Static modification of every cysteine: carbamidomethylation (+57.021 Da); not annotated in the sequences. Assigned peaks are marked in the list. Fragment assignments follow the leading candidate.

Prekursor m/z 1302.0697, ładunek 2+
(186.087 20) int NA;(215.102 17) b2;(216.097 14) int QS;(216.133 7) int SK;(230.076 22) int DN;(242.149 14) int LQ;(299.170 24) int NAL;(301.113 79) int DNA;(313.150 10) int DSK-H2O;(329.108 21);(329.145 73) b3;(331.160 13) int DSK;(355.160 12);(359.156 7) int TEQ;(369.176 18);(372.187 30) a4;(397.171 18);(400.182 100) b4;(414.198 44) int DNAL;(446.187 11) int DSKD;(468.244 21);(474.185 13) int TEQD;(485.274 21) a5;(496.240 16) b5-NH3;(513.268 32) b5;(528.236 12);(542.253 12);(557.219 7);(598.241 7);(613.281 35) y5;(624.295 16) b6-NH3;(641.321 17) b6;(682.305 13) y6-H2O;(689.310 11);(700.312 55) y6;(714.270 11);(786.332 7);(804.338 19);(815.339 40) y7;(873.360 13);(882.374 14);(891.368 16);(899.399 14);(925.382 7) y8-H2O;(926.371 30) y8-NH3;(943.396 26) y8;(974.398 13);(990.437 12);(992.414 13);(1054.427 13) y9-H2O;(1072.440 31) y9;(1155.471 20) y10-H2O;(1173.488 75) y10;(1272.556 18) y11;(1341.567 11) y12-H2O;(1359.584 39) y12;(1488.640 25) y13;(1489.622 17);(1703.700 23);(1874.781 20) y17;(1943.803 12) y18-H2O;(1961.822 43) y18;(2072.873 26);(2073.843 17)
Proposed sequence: VDNALQSGNSQESVTEQDSKDSTY with an M+1 precursor
Estimated probability: 0.90
Not ruled out: none close
PTMs: none
Formula: C104H164N30O48
Calculated monoisotopic mass: 2601.1314 Da
Cleavages seen: 15 of 23
Precursor neutral mass: 2602.125 Da (M+1 peak)
Order not fixed by the main ion series: V1-D2, G8-Q11, K20-Y24

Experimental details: Species sampled: Homo sapiens. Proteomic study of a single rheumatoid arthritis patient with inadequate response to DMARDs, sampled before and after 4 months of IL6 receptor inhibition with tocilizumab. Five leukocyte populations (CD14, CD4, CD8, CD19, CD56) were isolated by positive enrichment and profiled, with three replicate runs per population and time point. The sample: clinical group: rheumatoid arthritis; material: CD14+ monocytes; treatment: tocilizumab; time: 4 months; method: LC-MS/MS Q Exactive. Spectra were acquired by HCD fragmentation.